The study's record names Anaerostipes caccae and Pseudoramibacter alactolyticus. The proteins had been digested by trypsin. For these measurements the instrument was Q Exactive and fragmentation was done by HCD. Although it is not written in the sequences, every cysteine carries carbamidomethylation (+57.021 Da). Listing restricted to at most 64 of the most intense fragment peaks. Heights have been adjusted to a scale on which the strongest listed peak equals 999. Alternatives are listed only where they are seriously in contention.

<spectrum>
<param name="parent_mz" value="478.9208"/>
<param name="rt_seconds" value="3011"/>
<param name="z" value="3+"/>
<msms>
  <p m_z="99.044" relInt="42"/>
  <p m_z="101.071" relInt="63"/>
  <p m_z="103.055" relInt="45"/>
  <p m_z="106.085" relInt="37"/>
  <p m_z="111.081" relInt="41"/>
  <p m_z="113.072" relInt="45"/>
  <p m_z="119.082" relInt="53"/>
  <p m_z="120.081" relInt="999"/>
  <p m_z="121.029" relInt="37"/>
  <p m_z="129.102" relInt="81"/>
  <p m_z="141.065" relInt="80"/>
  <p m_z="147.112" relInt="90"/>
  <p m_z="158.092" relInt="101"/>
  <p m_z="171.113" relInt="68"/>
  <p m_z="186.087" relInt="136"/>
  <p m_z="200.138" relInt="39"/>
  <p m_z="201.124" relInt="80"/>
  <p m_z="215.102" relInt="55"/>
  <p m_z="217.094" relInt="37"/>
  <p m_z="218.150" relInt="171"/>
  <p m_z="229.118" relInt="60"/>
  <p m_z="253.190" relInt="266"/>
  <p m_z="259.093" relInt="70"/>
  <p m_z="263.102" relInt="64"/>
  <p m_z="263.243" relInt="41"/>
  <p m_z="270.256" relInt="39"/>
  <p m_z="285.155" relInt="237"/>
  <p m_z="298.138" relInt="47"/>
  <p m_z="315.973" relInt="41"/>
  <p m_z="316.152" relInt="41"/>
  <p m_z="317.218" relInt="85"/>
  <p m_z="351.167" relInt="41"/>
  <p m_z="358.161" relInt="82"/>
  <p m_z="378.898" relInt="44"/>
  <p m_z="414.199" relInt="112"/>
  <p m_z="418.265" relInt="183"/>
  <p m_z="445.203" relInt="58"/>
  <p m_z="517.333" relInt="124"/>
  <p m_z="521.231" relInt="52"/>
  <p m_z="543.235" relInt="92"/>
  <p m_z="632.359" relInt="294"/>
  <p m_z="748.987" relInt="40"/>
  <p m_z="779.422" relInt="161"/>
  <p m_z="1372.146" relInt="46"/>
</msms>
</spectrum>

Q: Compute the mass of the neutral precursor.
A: Computed: 1433.741 Da. Method: (m/z − 1.00728) × 3.

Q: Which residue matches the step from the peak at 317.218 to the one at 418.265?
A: For a gap of 101.047, the match is threonine (T), with residue mass 101.048.

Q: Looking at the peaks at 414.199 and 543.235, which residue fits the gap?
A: That is a gap of 129.036, so it matches glutamate (E) (residue mass 129.043).

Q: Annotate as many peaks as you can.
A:
ion	m/z
y1	147.112
y2	218.150
y3	317.218
y4	418.265
y5	517.333
y6	632.359
y7	779.422
b2	186.087
b3	285.155
b4	414.199
b5	543.235
y1-H2O	129.102
y2-H2O	200.138
y2-NH3	201.124
a2	158.092
AV internal	171.113
DV internal	215.102
VE internal	229.118
EE internal	259.093
FD internal	263.102
DVT-H2O internal	298.138
DVT internal	316.152
VEE internal	358.161
immonium F	120.081

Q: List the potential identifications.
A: NAVEEIFDVTVAK
Est. probability: 99%

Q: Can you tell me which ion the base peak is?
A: At m/z 120.081: immonium F, corresponding to the immonium ion of phenylalanine.